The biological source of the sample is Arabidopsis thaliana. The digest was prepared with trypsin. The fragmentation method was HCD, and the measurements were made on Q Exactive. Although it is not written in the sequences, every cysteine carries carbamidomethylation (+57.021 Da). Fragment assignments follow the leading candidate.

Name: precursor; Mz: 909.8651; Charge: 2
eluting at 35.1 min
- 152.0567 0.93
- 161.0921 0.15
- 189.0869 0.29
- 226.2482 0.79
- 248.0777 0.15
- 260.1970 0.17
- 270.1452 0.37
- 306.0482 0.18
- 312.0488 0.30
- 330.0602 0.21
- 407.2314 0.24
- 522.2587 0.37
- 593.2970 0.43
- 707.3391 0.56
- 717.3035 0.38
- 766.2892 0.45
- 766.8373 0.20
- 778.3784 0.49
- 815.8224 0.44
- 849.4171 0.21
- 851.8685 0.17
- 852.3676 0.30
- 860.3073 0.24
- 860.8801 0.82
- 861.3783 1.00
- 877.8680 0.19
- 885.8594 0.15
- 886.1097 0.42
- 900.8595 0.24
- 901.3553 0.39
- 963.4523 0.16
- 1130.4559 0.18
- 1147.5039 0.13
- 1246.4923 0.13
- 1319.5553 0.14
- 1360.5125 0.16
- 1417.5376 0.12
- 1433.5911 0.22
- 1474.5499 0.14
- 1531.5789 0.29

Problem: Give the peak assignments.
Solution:
a2 161.0921
b2 189.0869
y2 260.1970
b3-H2O 270.1452
y3 407.2314
y4 522.2587
y5 593.2970
y6 707.3391
y15-H3PO4^2 717.3035
y15^2 766.2892
y16-H3PO4^2 766.8373
y7 778.3784
y16^2 815.8224
y8 849.4171
prec-H3PO4^2 860.8801
prec-H3PO4^2 13C 861.3783
prec-CH4SO^2 877.8680
prec-H2O^2 900.8595
prec-NH3^2 901.3553
y9 963.4523
y10 1130.4559
y11-H3PO4 1147.5039
y13-H3PO4 1319.5553
y12 1360.5125
y13 1417.5376
y15-H3PO4 1433.5911
y14 1474.5499
y15 1531.5789

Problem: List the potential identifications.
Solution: TSVGGGDDS[+79.9663]NAANADM[+15.9949]IK
Certainty: 0.99

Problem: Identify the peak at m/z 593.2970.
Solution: Peak at m/z 593.2970, assigned y5: the last 5 residues (ADMIK), charge 1+.